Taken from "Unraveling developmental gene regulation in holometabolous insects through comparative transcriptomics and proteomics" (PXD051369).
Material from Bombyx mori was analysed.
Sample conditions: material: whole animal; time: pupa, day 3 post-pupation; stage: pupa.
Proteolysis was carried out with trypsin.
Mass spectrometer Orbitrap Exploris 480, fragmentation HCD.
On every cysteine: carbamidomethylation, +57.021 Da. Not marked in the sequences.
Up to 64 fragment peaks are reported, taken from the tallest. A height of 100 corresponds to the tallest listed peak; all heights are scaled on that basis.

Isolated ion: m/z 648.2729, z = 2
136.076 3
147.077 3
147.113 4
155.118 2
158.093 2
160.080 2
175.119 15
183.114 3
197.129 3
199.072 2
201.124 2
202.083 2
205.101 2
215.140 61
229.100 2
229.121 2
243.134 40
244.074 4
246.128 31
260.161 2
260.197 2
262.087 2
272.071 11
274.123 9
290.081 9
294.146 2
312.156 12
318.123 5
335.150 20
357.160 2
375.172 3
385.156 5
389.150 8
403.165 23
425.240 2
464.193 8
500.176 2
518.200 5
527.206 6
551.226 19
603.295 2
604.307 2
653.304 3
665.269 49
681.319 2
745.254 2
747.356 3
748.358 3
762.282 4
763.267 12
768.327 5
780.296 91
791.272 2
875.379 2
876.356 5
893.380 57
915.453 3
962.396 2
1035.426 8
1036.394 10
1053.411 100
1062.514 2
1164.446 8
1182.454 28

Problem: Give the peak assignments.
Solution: 175.119 -> y1 | 335.150 -> y2 | 464.193 -> y3 | 551.226 -> y4 | 665.269 -> y5 | 780.296 -> y6 | 893.380 -> y7 | 1053.411 -> y8 | 527.206 -> y8^2 | 1182.454 -> y9 | 243.134 -> b2 | 403.165 -> b3 | 158.093 -> y1-NH3 | 318.123 -> y2-NH3 | 762.282 -> y6-H2O | 763.267 -> y6-NH3 | 876.356 -> y7-NH3 | 1036.394 -> y8-NH3 | 518.200 -> y8-H2O^2 | 1164.446 -> y9-H2O | 385.156 -> b3-H2O | 215.140 -> a2 | 375.172 -> a3 | 201.124 -> LD-CO internal | 202.083 -> NS internal | 229.121 -> LD internal | 246.128 -> CL-CO internal | 262.087 -> EC-CO internal | 272.071 -> EC-H2O internal | 274.123 -> CL internal | 290.081 -> EC internal | 389.150 -> CLD internal

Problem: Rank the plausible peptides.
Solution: IECLDNSECR [firm]

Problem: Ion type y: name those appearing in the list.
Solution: y1, y2, y3, y4, y5, y6, y7, y8 and y9.